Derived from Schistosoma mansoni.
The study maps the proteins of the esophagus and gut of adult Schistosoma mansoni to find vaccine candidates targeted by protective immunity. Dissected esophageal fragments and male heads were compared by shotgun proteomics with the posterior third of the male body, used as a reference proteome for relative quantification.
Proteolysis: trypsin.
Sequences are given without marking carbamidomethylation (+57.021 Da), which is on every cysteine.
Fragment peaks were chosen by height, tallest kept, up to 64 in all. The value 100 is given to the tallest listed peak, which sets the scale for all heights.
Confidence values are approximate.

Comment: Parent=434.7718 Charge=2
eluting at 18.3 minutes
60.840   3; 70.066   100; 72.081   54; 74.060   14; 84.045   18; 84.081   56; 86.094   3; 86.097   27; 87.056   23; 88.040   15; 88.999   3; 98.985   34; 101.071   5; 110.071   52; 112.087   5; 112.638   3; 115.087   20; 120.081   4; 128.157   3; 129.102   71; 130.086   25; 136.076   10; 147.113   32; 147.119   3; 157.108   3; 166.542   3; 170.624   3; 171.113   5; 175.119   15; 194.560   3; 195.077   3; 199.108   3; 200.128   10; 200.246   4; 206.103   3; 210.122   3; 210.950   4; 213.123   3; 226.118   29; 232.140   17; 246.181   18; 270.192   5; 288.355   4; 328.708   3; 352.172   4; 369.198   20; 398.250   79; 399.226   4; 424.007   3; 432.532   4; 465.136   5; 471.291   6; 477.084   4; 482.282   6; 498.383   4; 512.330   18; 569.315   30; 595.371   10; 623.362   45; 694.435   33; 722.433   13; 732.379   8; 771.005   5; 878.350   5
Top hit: RLQPQVK
Posterior probability: 85%
Modified residues: none
Precursor mass error: +0.0 ppm
Matched intensity: 59%
Backbone bonds with an ion: 4 of 6
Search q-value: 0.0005
Measured neutral mass: 867.529 Da
Residues whose order the peaks leave open: R1-L2, P4-Q5
Labelled peaks:
- 70.066: immonium P
- 72.081: immonium V
- 84.045: immonium Q-NH3
- 84.081: immonium K-NH3
- 86.097: immonium L/I
- 101.071: immonium Q
- 112.087: immonium R-NH3
- 129.102: y1-H2O
- 130.086: y1-NH3
- 147.113: y1
- 246.181: y2
- 270.192: b2
- 398.250: b3
- 471.291: y4
- 595.371: a5
- 623.362: b5
- 694.435: a6
- 722.433: b6